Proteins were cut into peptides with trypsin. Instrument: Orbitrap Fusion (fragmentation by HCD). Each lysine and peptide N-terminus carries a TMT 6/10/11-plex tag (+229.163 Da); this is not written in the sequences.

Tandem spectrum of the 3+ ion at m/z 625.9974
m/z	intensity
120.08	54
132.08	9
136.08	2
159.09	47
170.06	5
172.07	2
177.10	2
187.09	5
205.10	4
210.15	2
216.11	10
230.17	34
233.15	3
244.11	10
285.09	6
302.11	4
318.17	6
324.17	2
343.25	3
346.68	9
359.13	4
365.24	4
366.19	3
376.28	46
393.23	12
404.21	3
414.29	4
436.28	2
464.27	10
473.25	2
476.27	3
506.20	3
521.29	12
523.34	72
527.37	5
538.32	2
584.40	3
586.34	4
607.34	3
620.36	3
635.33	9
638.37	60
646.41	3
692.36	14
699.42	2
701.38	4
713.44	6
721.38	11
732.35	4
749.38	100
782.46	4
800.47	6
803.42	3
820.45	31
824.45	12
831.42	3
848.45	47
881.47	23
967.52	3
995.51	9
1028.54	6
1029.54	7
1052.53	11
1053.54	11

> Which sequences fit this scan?
* YAGNGGVFGWDFK 99%

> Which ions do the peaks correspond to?
376.28 = y(1)+ | 523.34 = y(2)+ | 638.37 = y(3)+ | 824.45 = y(4)+ | 881.47 = y(5)+ | 1028.54 = y(6)+ | 393.23 = b(1)+ | 464.27 = b(2)+ | 521.29 = b(3)+ | 635.33 = b(4)+ | 692.36 = b(5)+ | 749.38 = b(6)+ | 848.45 = b(7)+ | 995.51 = b(8)+ | 1052.53 = b(9)+ | 620.36 = y(3)-H2O+ | 404.21 = y(4)-NH3++ | 732.35 = b(6)-NH3+ | 831.42 = b(7)-NH3+ | 365.24 = a(1)+ | 436.28 = a(2)+ | 607.34 = a(4)+ | 721.38 = a(6)+ | 820.45 = a(7)+ | 967.52 = a(8)+ | 172.07 = int GN | 177.10 = int FG-CO | 205.10 = int FG | 216.11 = int GW-CO | 244.11 = int GW | 302.11 = int WD | 359.13 = int GWD | 506.20 = int FGWD | 120.08 = imm(F) | 136.08 = imm(Y) | 159.09 = imm(W) | 230.17 = intact tag | 1029.54 = y(6)+ isotope | 1053.54 = b(9)+ isotope

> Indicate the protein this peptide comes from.
Dolichol-phosphate mannosyltransferase subunit 1 (Dpm1, Q9VIU7), residues 129 to 141; it is shared, with other genes numbering 1.

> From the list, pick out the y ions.
y1, y2, y3, y4, y5 and y6.

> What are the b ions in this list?
b1, b2, b3, b4, b5, b6, b7, b8 and b9.

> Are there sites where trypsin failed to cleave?
It has none.